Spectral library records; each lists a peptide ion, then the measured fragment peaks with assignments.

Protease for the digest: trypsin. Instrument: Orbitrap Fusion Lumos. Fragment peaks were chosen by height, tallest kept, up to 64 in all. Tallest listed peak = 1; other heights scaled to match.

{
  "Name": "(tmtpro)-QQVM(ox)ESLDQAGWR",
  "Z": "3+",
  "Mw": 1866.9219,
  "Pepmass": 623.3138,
  "ions": {"200.255": 0.057,"225.042": 0.087,"226.819": 1.000,"230.169": 0.071,"233.180": 0.076,"239.095": 0.064,"246.156": 0.155,"269.124": 0.059,"277.085": 0.059,"281.170": 0.139,"305.215": [0.094, "cleaved tag"],"323.225": 0.176,"357.614": 0.055,"376.252": 0.061,"418.219": [0.064, "y3+"],"433.273": [0.361, "b1+"],"450.301": 0.099,"451.320": 0.476,"470.765": 0.090,"484.762": 0.071,"491.278": 0.708,"508.343": 0.078,"550.388": 0.070,"559.283": 0.829,"561.333": [0.443, "b2+"],"562.347": 0.144,"564.404": 0.075,"590.346": 0.676,"605.288": 0.479,"617.314": [0.171, "y5+"],"625.308": 0.053,"647.407": 0.070,"657.402": 0.075,"660.401": [0.269, "b3+"],"703.431": 0.261,"720.313": 0.385,"732.343": [0.227, "y6+"],"745.286": 0.057,"785.456": 0.064,"788.396": 0.066,"819.387": 0.138,"845.421": [0.113, "y7+"],"893.955": 0.063,"894.448": 0.111,"932.459": [0.185, "y8+"],"1061.500": [0.201, "y9+"],"1474.367": 0.057}
}
Est. probability: 99%

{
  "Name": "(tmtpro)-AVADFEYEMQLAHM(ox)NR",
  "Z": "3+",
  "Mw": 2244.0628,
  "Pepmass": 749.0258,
  "ions": {"120.080": [0.194, "immonium F"],"136.075": [0.233, "immonium Y"],"226.821": 1.000,"232.176": 0.047,"260.105": 0.071,"265.118": 0.048,"289.161": [0.051, "y2+"],"290.116": 0.093,"293.112": 0.105,"305.214": [0.063, "cleaved tag"],"318.111": 0.079,"372.197": [0.042, "y3-CH4SO+"],"376.250": [0.109, "b1+"],"387.133": 0.054,"400.212": 0.055,"405.227": 0.058,"406.261": 0.066,"436.200": [0.048, "y3+"],"451.318": 0.228,"456.750": 0.055,"469.250": 0.106,"470.169": 0.063,"475.319": [0.126, "b2+"],"488.181": 0.064,"509.256": [0.146, "y4-CH4SO+"],"514.265": 0.042,"546.355": [0.084, "b3+"],"552.806": 0.049,"573.257": [0.095, "y4+"],"574.253": 0.046,"580.294": [0.177, "y5-CH4SO+"],"608.369": 0.057,"615.303": 0.048,"618.358": 0.106,"635.362": 0.129,"636.367": 0.441,"644.289": [0.158, "y5+"],"661.382": [0.624, "b4+"],"667.393": 0.107,"693.374": [0.197, "y6-CH4SO+"],"721.460": 0.143,"729.409": 0.109,"731.442": 0.125,"757.377": [0.076, "y6+"],"798.413": 0.092,"799.411": 0.241,"807.482": 0.043,"808.449": [0.298, "b5+"],"809.464": 0.178,"821.436": [0.076, "y7-CH4SO+"],"885.431": [0.053, "y7+"],"937.492": [0.537, "b6+"],"952.474": [0.149, "y8-CH4SO+"],"1016.475": [0.055, "y8+"],"1019.597": 0.062,"1027.529": 0.091,"1081.519": [0.120, "y9-CH4SO+"],"1098.558": 0.114,"1100.551": [0.066, "b7+"],"1146.493": 0.043,"1229.608": [0.191, "b8+"],"1244.572": [0.072, "y10-CH4SO+"],"1361.620": 0.044,"2170.770": 0.048}
}
Est. probability: 99%

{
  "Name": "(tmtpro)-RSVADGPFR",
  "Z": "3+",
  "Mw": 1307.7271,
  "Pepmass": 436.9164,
  "ions": {"175.118": [0.162, "y1+"],"213.087": 0.025,"226.813": 0.108,"226.830": 0.105,"230.169": 0.024,"231.161": [0.053, "b1++"],"256.564": 0.020,"260.681": 0.042,"266.163": [0.033, "b2-NH3++"],"274.676": [0.027, "b2++"],"292.696": 0.031,"302.148": [0.019, "internal GPF"],"305.214": [0.105, "cleaved tag"],"310.212": 0.019,"315.273": 0.022,"345.734": 0.024,"348.989": 0.030,"350.698": 0.044,"376.251": 0.056,"381.251": 0.083,"388.287": 0.032,"417.243": [0.402, "b5++"],"445.754": [0.482, "b6++"],"451.319": 0.099,"459.234": [0.092, "y4-NH3+"],"476.261": [1.000, "y4+"],"494.282": [0.089, "b7++"],"531.319": [0.133, "b2-NH3+"],"553.820": 0.101,"565.789": 0.093,"574.302": 0.377,"574.801": 0.379,"576.305": 0.143,"591.287": [0.133, "y5+"],"630.388": [0.062, "b3-NH3+"],"655.321": 0.048,"662.323": [0.132, "y6+"],"672.345": 0.174,"676.352": 0.053,"678.365": 0.052,"679.430": 0.030,"700.338": 0.065,"701.332": 0.029,"707.359": 0.032,"720.331": 0.019,"729.364": 0.035,"761.391": [0.051, "y7+"],"830.413": [0.025, "y8-H2O+"],"848.422": [0.159, "y8+"],"890.498": [0.040, "b6+"],"977.492": 0.019,"992.491": 0.023,"997.531": 0.022}
}
Est. probability: 99%